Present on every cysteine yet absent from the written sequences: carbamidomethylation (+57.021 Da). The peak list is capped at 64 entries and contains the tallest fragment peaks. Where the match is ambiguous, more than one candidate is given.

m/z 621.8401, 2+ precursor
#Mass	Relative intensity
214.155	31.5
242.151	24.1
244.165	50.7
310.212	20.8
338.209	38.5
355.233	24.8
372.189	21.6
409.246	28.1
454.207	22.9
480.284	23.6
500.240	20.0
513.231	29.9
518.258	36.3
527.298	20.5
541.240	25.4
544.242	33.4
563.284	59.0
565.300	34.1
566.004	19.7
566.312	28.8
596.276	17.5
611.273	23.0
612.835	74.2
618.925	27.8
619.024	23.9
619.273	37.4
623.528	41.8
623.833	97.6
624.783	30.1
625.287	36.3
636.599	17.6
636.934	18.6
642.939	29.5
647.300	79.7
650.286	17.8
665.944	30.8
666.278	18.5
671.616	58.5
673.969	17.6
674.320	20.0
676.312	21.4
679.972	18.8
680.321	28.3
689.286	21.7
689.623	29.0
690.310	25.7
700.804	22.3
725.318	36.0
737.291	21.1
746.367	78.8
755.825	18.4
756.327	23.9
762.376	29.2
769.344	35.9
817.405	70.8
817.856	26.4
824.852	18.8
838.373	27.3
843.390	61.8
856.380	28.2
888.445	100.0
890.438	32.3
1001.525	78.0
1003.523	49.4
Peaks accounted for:
888.445,y8
647.300,y5
746.367,y6
1001.525,y9
612.835,parent-18^2
817.405,y7
338.209,b3-17
518.258,y4
214.155,a2
409.246,b4-17
355.233,b3
242.151,b2
480.284,b5-17
372.189,y3-17
500.240,y4-18
Potential peptides:
#1 QLIAAVEEQNK	0.99
Monoisotopic mass: 1241.6616 Da; Mass error: +3.3 ppm; Share of listed intensity explained: 33%; Backbone bonds with an ion: 6 of 10; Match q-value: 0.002; Precursor neutral mass: 1241.666 Da; Order not fixed by the main ion series: Q1-L2, E8-K11

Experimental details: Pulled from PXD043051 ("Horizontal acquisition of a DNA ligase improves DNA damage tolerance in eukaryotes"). The biological source of the sample is Adineta vaga. Proteins were subjected to digestion with trypsin. Mass spectrometer used: timsTOF Pro.